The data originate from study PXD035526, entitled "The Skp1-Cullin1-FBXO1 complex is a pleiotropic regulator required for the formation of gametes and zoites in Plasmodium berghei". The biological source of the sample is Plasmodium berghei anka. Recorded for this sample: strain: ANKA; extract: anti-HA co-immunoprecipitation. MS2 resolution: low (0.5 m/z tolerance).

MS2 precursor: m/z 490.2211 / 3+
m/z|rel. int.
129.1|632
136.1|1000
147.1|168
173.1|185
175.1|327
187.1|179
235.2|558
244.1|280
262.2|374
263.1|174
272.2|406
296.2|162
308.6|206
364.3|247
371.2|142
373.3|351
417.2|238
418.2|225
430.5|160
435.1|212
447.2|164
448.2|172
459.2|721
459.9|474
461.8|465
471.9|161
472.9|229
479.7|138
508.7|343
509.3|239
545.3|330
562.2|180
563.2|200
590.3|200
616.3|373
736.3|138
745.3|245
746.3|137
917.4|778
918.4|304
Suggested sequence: EC(+57.02)YVGDEAQNKR
Reliability: 0.99
Bond coverage: 9 of 11; Source protein: Actin-2 (ACT2, Q4YU79); Location: 51-62; Precursor neutral mass: 1467.641 Da
Peak labels:
136.1 imm. Y
175.1 y1
262.2 a2
308.6 y5 2+
364.3 y6-H2O 2+
373.3 y6 2+
417.2 y3
435.1 b3-H2O
447.2 y11 3+
459.2 y8 2+
508.7 y9 2+
545.3 y4
590.3 y10 2+
616.3 y5
745.3 y6
746.3 y6 isotope
917.4 y8
918.4 y8 isotope